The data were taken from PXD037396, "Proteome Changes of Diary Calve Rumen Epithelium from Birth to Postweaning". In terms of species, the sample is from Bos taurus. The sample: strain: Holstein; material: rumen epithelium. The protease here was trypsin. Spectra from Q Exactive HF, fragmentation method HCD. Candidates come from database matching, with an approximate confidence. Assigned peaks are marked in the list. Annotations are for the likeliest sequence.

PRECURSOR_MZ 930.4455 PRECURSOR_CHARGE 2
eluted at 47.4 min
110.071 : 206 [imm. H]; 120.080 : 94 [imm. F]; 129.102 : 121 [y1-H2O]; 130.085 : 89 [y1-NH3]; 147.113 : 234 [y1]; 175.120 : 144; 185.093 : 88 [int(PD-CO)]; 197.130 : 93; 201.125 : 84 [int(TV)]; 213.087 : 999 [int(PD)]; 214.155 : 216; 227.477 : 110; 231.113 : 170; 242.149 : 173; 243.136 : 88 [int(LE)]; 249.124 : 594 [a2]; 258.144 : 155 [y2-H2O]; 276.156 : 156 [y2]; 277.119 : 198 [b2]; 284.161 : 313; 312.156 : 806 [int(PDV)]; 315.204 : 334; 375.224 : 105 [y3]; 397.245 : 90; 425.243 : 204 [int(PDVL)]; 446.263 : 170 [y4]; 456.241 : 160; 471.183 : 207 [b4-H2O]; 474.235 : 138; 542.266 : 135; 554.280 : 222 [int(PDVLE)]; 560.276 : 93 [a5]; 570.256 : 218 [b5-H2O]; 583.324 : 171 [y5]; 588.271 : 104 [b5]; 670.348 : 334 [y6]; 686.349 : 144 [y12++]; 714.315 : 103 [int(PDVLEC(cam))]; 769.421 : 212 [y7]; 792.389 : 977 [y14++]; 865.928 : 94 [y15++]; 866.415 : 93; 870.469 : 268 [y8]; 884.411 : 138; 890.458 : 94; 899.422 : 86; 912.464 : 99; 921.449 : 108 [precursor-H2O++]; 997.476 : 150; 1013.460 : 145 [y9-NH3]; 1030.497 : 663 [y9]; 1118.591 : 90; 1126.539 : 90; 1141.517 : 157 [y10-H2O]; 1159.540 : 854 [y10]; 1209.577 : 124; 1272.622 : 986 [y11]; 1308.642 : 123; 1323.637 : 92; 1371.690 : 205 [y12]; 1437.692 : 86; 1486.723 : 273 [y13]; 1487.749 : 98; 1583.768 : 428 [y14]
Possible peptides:
* EFPDVLEC(cam)TVSHAVEK - near certain, 99%
PTMs: carbamidomethylation on C8 | Elemental formula: C81H126N20O28S | Source protein: Glutamate--cysteine ligase regulatory subunit (GCLM, Q2T9Y6) | Residues: 65-80 | Taxon: Bos taurus | Stretches of unproven order: none